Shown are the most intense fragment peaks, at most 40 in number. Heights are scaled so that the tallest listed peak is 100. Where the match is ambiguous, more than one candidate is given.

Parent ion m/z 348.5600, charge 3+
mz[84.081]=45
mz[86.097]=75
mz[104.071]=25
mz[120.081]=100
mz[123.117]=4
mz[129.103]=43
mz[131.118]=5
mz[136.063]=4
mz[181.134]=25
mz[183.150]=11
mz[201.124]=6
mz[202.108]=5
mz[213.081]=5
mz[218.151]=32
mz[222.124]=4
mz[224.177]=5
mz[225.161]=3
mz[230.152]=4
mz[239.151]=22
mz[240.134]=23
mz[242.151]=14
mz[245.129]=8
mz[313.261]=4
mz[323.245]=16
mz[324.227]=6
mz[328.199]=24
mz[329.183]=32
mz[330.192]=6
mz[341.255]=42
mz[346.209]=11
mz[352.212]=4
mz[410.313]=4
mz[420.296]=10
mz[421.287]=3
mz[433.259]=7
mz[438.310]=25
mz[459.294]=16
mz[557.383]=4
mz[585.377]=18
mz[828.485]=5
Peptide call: KLVPFIQKA
ID confidence: 0.99
Molecular formula: C51H86N12O11
Intensity explained: 73%
Cleavages seen: 5 of 8
Measured neutral mass: 1042.658 Da
Order taken from the database: K1-V3, K8-A9
Annotation: 120.08 Imm-F, 86.10 Imm-L/I, 84.08 Imm-K-NH3, 341.26 b(3)+, 218.15 y(2)+, 329.18 y(3)-NH3+, 438.31 b(4)+, 328.20 y(3)-H2O+, 585.38 b(5)+, 323.25 b(3)-H2O+, 459.29 y(4)+, 242.15 int IQ, 346.21 y(3)+, 420.30 b(4)-H2O+, 245.13 int PF, 324.23 b(3)-NH3+, 201.12 y(2)-NH3+, 224.18 b(2)-H2O+, 313.26 a(3)+, 410.31 a(4)+, 557.38 a(5)+, 230.15 y(4)++, 352.21 y(6)++, 225.16 b(2)-NH3+, 421.29 b(4)-NH3+

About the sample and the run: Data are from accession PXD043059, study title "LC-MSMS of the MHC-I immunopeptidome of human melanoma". Sampled organism(s): Homo sapiens. Sample details: extract: MHC class I immunoprecipitated peptides. Prep note: protease digestion skipped. Data were collected on orbitrap.